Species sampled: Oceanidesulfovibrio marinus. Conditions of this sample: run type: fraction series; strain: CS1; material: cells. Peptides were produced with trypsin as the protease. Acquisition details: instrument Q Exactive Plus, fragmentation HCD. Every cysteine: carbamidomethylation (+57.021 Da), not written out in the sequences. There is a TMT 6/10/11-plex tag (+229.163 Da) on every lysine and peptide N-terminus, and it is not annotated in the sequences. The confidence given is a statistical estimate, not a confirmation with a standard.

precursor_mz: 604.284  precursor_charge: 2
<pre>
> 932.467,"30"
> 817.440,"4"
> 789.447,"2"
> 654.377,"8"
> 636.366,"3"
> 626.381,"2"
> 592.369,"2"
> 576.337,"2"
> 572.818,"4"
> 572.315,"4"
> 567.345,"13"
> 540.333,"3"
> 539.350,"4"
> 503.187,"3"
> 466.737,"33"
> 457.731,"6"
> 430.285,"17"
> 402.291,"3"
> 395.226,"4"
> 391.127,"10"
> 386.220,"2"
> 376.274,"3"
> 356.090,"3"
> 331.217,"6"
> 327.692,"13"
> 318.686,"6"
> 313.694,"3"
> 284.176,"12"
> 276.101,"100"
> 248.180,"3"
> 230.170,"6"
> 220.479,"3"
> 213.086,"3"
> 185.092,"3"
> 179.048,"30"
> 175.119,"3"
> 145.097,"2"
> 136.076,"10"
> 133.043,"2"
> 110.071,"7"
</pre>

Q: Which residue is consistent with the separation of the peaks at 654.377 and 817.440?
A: A difference of 163.063 is observed; it matches tyrosine (Y), residue mass 163.063.

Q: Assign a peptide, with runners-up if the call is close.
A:
1) TVHSYDPC | firm, 99%

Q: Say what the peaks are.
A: y2 (276.101), b6^2 (466.737), b6 (932.467), y1 (179.048), b2 (430.285), b4^2 (327.692), b3 (567.345), imm(Y) (136.076), y3 (391.127), b4 (654.377), imm(H) (110.071), b4-H2O^2 (318.686), b6-H2O^2 (457.731), intact tag (230.170), b1 (331.217), a3 (539.350), b5 (817.440), internal DP (213.086), internal DP-CO (185.092), a2 (402.291), b4-H2O (636.366), internal HSYD (503.187), a5 (789.447), a4 (626.381), imm(C(cam)) (133.043)